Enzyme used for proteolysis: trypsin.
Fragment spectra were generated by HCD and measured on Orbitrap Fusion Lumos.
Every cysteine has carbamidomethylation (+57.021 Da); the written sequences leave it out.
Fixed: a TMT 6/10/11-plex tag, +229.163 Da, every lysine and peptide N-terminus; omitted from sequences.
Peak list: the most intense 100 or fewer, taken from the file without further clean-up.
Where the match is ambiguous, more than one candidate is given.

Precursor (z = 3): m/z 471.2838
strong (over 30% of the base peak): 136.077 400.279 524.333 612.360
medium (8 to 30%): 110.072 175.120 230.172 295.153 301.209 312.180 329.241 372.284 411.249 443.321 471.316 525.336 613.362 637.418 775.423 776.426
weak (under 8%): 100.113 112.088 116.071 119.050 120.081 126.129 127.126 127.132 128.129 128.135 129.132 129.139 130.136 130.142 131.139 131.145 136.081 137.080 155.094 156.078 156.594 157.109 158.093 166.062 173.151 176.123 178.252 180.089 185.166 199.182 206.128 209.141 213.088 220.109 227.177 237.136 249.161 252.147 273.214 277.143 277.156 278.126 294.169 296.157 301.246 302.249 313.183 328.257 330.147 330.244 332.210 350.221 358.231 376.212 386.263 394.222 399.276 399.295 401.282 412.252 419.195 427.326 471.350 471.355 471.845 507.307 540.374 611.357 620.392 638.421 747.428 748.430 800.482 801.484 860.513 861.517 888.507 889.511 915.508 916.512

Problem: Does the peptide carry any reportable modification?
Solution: No, nothing to report.

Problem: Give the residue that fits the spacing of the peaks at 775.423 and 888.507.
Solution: The gap comes to 113.084. The residue that fits is leucine or isoleucine (L/I), residue mass 113.084.

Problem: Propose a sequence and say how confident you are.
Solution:
* VAPDYLLVHR	99%

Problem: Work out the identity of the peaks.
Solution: 110.072 immonium H, 112.088 immonium R-NH3, 126.129 reporter, 127.126 reporter, 127.132 reporter, 128.129 reporter, 128.135 reporter, 129.132 reporter, 129.139 reporter, 130.136 reporter, 130.142 reporter, 131.139 reporter, 131.145 reporter, 136.077 immonium Y, 137.080 immonium Y 13C, 156.594 y2²⁺, 157.109 y1-H2O, 158.093 y1-NH3, 175.120 y1, 176.123 y1 13C, 199.182 LL-CO internal, 206.128 y3²⁺, 209.141 VH-CO internal, 213.088 PD internal, 227.177 LL internal, 230.172 tag ion, 237.136 VH internal, 249.161 YL-CO internal, 277.156 YL internal, 294.169 y2-H2O, 295.153 y2-NH3, 296.157 y2-NH3 13C, 301.246 a1, 302.249 a1 13C, 312.180 y2, 313.183 y2 13C, 329.241 b1, 330.244 b1 13C, 350.221 LVH internal, 372.284 a2, 394.222 y3-NH3, 400.279 b2, 401.282 b2 13C, 411.249 y3, 412.252 y3 13C, 507.307 y4-NH3, 524.333 y4, 525.336 y4 13C, 612.360 b4, 613.362 b4 13C, 620.392 y5-NH3, 637.418 y5, 638.421 y5 13C, 747.428 a5, 748.430 a5 13C, 775.423 b5, 776.426 b5 13C, 800.482 y6, 801.484 y6 13C, 860.513 a6, 861.517 a6 13C, 888.507 b6, 889.511 b6 13C, 915.508 y7, 916.512 y7 13C

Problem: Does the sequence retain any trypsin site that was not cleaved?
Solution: Missed cleavages: none.

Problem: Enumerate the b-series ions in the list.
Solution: b1, b2, b4, b5 and b6.